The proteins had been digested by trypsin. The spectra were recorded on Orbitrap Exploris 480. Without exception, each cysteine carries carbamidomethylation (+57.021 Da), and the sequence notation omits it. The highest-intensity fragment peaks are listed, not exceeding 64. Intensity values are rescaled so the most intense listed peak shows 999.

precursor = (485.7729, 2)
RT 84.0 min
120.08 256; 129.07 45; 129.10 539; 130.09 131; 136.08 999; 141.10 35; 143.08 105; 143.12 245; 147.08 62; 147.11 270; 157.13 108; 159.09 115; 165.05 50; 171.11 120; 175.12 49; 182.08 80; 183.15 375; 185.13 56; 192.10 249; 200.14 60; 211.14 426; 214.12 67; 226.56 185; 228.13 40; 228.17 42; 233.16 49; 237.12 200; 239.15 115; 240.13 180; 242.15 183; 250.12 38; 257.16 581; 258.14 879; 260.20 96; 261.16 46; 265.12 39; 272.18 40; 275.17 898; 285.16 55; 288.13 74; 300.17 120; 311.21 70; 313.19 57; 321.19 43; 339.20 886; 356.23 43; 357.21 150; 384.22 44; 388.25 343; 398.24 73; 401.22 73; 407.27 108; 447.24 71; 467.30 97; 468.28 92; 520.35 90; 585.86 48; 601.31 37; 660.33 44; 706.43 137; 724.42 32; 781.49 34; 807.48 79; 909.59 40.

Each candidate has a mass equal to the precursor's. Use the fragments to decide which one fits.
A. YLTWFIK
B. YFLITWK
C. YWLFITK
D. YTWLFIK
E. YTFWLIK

YTWLFIK, labeled D.

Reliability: very high
Assignments:
147.11 → y1
260.20 → y2
407.27 → y3
520.35 → y4
706.43 → y5
807.48 → y6
265.12 → b2
129.10 → y1-H2O
130.09 → y1-NH3
237.12 → a2
401.22 → internal TWL
447.24 → internal WLF
120.08 → immonium F
136.08 → immonium Y
159.09 → immonium W